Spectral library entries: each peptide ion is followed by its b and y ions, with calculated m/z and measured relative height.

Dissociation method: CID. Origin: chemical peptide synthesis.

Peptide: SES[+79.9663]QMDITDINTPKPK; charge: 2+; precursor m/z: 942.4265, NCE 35
372.261 46 y(3)+
469.313 390 y(4)+
570.361 310 y(5)+
621.340 23 y(11)++
643.179 69 b(5)+
684.404 654 y(6)+
686.861 46 y(12)++
750.890 804 y(13)++
758.206 253 b(6)+
797.488 597 y(7)+
820.847 34 b(14)++
834.389 241 y(14)++
869.374 34 b(15)++
871.290 184 b(7)+
898.910 23 y(15)++
912.515 448 y(8)+
972.338 34 b(8)+
1013.563 999 y(9)+
1087.365 172 b(9)+
1126.647 459 y(10)+
1200.449 103 b(10)+
1241.674 310 y(11)+
1314.492 80 b(11)+
1372.714 115 y(12)+
1415.540 126 b(12)+
1500.773 126 y(13)+
1640.687 57 b(14)+

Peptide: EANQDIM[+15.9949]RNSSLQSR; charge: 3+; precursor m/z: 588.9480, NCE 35
262.151 105 y(2)+
390.210 473 y(3)+
474.254 631 y(8)++
487.722 105 b(8)++
503.294 683 y(4)+
544.743 105 b(9)++
547.772 789 y(9)++
604.314 683 y(10)++
631.775 105 b(11)++
661.828 999 y(11)++
677.358 315 y(6)+
688.317 53 b(12)++
725.857 315 y(12)++
752.346 53 b(13)++
782.878 631 y(13)++
791.401 158 y(7)+
818.335 105 b(7)+

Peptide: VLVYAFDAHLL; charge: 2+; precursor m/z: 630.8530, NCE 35
213.160 250 b(2)+
245.186 40 y(2)+
284.658 20 y(5)++
312.228 230 b(3)+
358.192 30 y(6)++
382.245 110 y(3)+
393.711 20 y(7)++
453.282 120 y(4)+
475.292 160 b(4)+
508.764 140 b(9)++
524.777 410 y(9)++
546.329 380 b(5)+
565.306 639 b(10)++
568.309 270 y(5)+
581.319 110 y(10)++
693.397 160 b(6)+
715.377 629 y(6)+
786.414 569 y(7)+
808.424 90 b(7)+
879.461 140 b(8)+
949.478 999 y(8)+
1016.520 170 b(9)+
1048.546 769 y(9)+
1129.604 80 b(10)+
1161.630 20 y(10)+

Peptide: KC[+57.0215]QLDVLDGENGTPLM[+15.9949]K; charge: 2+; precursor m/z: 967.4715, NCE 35
504.285 845 y(4)+
530.276 154 b(4)+
645.302 538 b(5)+
662.354 230 y(6)+
744.371 461 b(6)+
764.359 77 b(14)++
776.397 384 y(7)+
820.901 154 b(15)++
823.409 77 y(15)++
857.455 538 b(7)+
894.419 307 b(16)++
903.424 922 y(16)++
905.440 230 y(8)+
972.482 461 b(8)+
1029.503 154 b(9)+
1077.488 615 y(10)+
1158.546 461 b(10)+
1190.572 692 y(11)+
1272.589 230 b(11)+
1289.641 538 y(12)+
1329.610 77 b(12)+
1404.667 307 y(13)+
1430.658 999 b(13)+
1517.752 154 y(14)+
1640.795 154 b(15)+
1645.810 77 y(15)+

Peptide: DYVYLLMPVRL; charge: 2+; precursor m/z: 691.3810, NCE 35
279.098 50 b(2)+
288.203 50 y(2)+
378.166 90 b(3)+
484.324 999 y(4)+
502.802 20 y(8)++
541.229 90 b(4)+
552.336 40 y(9)++
615.365 679 y(5)+
625.834 470 b(10)++
633.868 60 y(10)++
654.313 310 b(5)+
728.449 330 y(6)+
767.397 569 b(6)+
841.533 150 y(7)+
898.438 709 b(7)+
995.491 10 b(8)+
1004.596 170 y(8)+
1094.559 50 b(9)+
1103.665 20 y(9)+
1250.660 20 b(10)+